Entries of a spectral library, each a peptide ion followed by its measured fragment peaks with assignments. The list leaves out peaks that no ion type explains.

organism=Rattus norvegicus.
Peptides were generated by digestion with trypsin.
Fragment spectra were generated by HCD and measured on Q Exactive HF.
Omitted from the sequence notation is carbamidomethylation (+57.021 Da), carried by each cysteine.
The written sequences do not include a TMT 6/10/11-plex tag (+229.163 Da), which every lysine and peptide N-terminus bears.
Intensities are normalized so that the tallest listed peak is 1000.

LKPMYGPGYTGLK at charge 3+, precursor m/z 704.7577
136.076 <277> "Y immonium"
230.171 <1000> "intact tag"
343.255 <275> "b(1)"
350.761 <442> "b(2)^2"
376.276 <870> "y(1)"
464.808 <281> "b(4)^2"
482.788 <243> "y(7)^2"
489.359 <242> "y(2)"
546.380 <740> "y(3)"
574.849 <779> "b(6)^2"
647.432 <894> "y(4)"
651.888 <533> "b(8)^2"
698.755 <195> "precursor-H2O^3"
700.516 <285> "b(2)"
733.421 <440> "b(9)^2"
783.944 <229> "b(10)^2"
810.496 <310> "y(5)"
812.459 <173> "b(11)^2"
867.519 <241> "y(6)"
885.508 <271> "y(12)^2"
964.568 <368> "y(7)"
1021.590 <401> "y(8)"
1091.672 <201> "b(5)"
1148.691 <276> "b(6)"
1412.747 <328> "y(11)"
Probability: 0.99

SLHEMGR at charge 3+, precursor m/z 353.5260
110.072 <1000> "H immonium"
112.088 <108> "R-NH3 immonium"
158.093 <105> "y(1)-NH3"
175.119 <439> "y(1)"
230.171 <561> "intact tag"
284.177 <71> "b(3)^2"
317.203 <131> "b(1)"
363.181 <84> "y(3)"
402.292 <65> "a(2)"
430.288 <211> "b(2)"
492.223 <155> "y(4)"
Probability: 0.98

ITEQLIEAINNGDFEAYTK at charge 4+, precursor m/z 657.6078
102.056 <138> "E immonium"
120.081 <719> "F immonium"
136.076 <722> "Y immonium"
230.170 <197> "intact tag"
376.276 <938> "y(1)"
477.324 <1000> "y(2)"
573.347 <177> "b(3)"
640.389 <600> "y(3)"
701.405 <754> "b(4)"
711.426 <385> "y(4)"
814.488 <944> "b(5)"
840.475 <170> "y(5)"
927.572 <214> "b(6)"
1056.616 <152> "b(7)"
1127.652 <200> "b(8)"
Probability: 0.99

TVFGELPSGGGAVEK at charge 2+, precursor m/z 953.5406
230.171 <368> "intact tag"
331.218 <249> "b(1)"
376.276 <310> "y(1)"
402.291 <66> "a(2)"
430.287 <307> "b(2)"
505.320 <198> "y(2)"
577.357 <236> "b(3)"
604.390 <77> "y(3)"
634.380 <86> "b(4)"
732.441 <63> "y(5)"
735.424 <90> "a(5)"
763.420 <609> "b(5)"
846.492 <93> "y(7)"
848.510 <98> "a(6)"
876.504 <703> "b(6)"
933.523 <56> "y(8)"
944.532 <181> "precursor-H2O^2"
1030.576 <1000> "y(9)"
1143.659 <181> "y(10)"
1329.724 <164> "y(12)"
1476.791 <170> "y(13)"
1530.817 <61> "b(14)"
Probability: 0.99